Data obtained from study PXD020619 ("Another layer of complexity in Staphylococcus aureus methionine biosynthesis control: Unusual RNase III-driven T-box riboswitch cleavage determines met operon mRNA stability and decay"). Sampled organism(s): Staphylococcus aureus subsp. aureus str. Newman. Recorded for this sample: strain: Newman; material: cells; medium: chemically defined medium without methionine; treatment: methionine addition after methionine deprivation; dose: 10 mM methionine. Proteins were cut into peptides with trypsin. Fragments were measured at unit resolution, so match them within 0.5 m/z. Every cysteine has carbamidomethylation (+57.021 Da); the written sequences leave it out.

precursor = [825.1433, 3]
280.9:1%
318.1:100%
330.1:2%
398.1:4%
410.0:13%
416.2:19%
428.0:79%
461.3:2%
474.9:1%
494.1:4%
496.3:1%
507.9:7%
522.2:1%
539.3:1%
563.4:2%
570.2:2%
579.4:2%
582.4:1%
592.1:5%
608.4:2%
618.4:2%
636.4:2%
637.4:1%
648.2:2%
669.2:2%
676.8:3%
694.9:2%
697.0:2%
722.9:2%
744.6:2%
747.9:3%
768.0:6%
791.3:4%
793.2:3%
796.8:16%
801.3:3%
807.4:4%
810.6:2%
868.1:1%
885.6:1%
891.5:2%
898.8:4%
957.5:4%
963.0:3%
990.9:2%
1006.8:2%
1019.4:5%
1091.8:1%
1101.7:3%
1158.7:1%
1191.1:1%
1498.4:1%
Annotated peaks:
y5++ 318.1
b8++ 428.0
Top hit: NGTKKVINLNSNISQLNLLYVK (very likely)
PTMs: none
Molecular formula: C110H189N31O33
Bond coverage: 2 of 21
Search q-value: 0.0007
Measured neutral mass: 2472.408 Da
Stretches of unproven order: N1-N8, L9-N17, L18-K22